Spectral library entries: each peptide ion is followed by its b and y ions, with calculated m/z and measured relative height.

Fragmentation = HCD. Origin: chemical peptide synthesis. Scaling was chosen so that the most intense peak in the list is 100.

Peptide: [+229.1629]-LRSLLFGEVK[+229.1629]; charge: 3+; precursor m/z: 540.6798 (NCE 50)
250.181 51 b2++
293.697 35 b3++
343.254 35 b1
350.239 16 b4++
376.276 100 y1
406.781 7 b5++
475.344 41 y2
480.316 6 b6++
499.355 12 b2
508.826 7 b7++
573.348 7 b8++
586.387 12 b3
604.387 9 y3
661.408 35 y4
699.471 14 b4
808.477 16 y5
812.556 10 b5
921.561 3 y6
1016.645 7 b7
1145.688 10 b8

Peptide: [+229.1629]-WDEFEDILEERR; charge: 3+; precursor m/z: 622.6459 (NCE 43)
166.114 60 y2++
175.119 100 y1
230.635 29 y3++
295.156 5 y4++
331.220 14 y2
351.698 17 y5++
408.240 74 y6++
416.250 16 b1
460.263 9 y3
465.754 9 y7++
530.275 8 y8++
531.276 65 b2
589.305 10 y4
603.809 6 y9++
660.319 70 b3
668.331 11 y10++
702.389 8 y5
725.844 4 y11++
807.387 20 b4
815.473 5 y6
846.409 1 b11++
930.500 2 y7
936.430 9 b5
1051.457 34 b6
1164.541 3 b7
1277.625 1 b8

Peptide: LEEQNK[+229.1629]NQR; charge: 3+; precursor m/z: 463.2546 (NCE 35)
175.119 25 y1
243.134 16 b2
303.178 4 y2
387.743 7 y4++
417.220 7 y3
444.764 21 y5++
508.794 24 y6++
573.315 100 y7++
637.836 76 y8++

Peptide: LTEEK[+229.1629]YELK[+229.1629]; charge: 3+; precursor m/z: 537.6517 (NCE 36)
215.139 20 b2
376.276 100 y1
415.745 3 b5++
489.360 91 y2
497.276 4 b6++
569.865 39 y5++
618.402 42 y3
634.387 45 y6++
698.908 60 y7++
749.432 40 y8++
781.466 31 y4
830.482 6 b5

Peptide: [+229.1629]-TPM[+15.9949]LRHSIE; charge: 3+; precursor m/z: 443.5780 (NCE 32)
148.060 33 y1
261.145 6 y2
331.218 12 b1
422.749 30 b5++
491.279 58 b6++
499.758 2 y8++
534.795 100 b7++
575.306 3 b3
591.337 10 b8++
641.337 2 y5
688.390 2 b4
754.421 2 y6
844.491 3 b5

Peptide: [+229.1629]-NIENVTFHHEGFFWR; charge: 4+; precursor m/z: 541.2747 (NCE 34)
175.119 10 y1
254.637 1 y3++
344.213 57 b1
361.198 10 y2
421.533 1 y9+++
455.216 3 y10+++
457.297 100 b2
489.733 24 y7++
508.267 13 y3
558.262 46 y8++
586.340 47 b3
631.796 18 y9++
655.335 4 y4
682.320 43 y10++
700.383 51 b4
712.357 19 y5
731.854 9 y11++
788.876 13 y12++
799.451 3 b5
841.399 18 y6
978.458 28 y7
1115.517 4 y8
1262.585 1 y9

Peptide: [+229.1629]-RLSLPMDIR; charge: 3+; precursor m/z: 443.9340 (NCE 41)
175.119 43 y1
193.639 11 b1++
250.181 2 b2++
288.203 100 y2
293.697 12 b3++
316.165 2 y5++
350.239 8 b4++
386.271 3 b1
398.766 16 b5++
403.230 4 y3
464.286 4 b6++
499.355 1 b2
521.799 16 b7++
534.270 7 y4
586.387 5 b3
631.323 13 y5
699.471 5 b4
744.407 1 y6
831.439 1 y7

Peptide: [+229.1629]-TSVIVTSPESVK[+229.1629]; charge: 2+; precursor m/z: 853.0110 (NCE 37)
331.218 30 b1
376.276 71 y1
418.250 60 b2
475.344 18 y2
517.318 100 b3
562.376 41 y3
630.402 95 b4
691.419 4 y4
729.471 51 b5
788.472 69 y5
830.518 26 b6
875.504 32 y6
917.551 16 b7
976.551 40 y7
1075.620 26 y8
1143.646 4 b9
1188.704 14 y9
1230.678 3 b10
1287.772 3 y10
1329.746 2 b11
1374.804 5 y11

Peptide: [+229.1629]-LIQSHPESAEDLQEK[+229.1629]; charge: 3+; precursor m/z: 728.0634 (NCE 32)
317.192 1 y3++
343.254 12 b1
373.734 1 y4++
376.276 42 y1
404.748 34 b5++
453.274 4 b6++
456.338 14 b2
505.318 55 y2
517.795 53 b7++
561.311 26 b8++
574.803 2 y8++
584.397 28 b3
596.830 16 b9++
633.377 63 y3
661.351 32 b10++
671.429 66 b4
687.851 62 y10++
718.865 87 b11++
746.461 52 y4
756.381 3 y11++
775.407 20 b12++
799.897 1 y12++
808.488 100 b5
839.436 13 b13++
861.488 43 y5
903.957 6 b14++
920.468 3 y14++
990.531 32 y6
1034.583 2 b7
1061.568 20 y7
1121.615 1 b8
1148.600 38 y8
1277.642 10 y9
1321.695 1 b10
1374.695 28 y10
1436.722 2 b11
1549.806 1 b12

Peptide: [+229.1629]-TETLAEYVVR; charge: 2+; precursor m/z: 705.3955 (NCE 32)
175.119 100 y1
274.187 9 y2
331.218 30 b1
373.256 3 y3
460.260 19 b2
536.319 33 y4
561.308 15 b3
674.392 25 b4
736.399 11 y6
745.429 25 b5
849.483 9 y7
874.472 63 b6
950.531 25 y8
1037.535 43 b7
1079.573 37 y9
1136.604 35 b8
1235.672 22 b9

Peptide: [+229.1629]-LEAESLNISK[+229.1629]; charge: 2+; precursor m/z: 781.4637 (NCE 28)
343.254 83 b1
376.276 57 y1
463.308 94 y2
472.297 100 b2
543.334 39 b3
576.392 33 y3
672.377 70 b4
690.435 55 y4
759.409 37 b5
803.519 28 y5
872.493 25 b6
890.551 46 y6
986.536 32 b7
1019.593 19 y7
1090.631 34 y8
1099.620 33 b8
1186.652 12 b9
1219.673 29 y9